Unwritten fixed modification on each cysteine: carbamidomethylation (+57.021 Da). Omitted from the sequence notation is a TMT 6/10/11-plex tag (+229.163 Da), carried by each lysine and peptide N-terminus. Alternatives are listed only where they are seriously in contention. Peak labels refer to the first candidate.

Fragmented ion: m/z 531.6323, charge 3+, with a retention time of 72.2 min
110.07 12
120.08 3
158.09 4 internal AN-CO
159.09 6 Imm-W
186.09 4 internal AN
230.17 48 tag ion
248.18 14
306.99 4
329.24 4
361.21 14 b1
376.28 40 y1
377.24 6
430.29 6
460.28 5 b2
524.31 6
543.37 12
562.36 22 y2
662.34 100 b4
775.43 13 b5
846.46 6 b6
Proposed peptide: MVSDIANAWK
Match confidence: 99%
Calculated mass: 1591.8798 Da; Mass error: -3.0 ppm; Share of listed intensity explained: 79%; Bond coverage: 7 of 9; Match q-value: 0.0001; Precursor neutral mass: 1591.875 Da

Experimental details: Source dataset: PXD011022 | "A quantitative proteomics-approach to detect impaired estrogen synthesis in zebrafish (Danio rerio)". This one is from Danio rerio. Sample details: material: liver; time: 21 days exposure. Enzyme: trypsin. These spectra were measured on Q Exactive.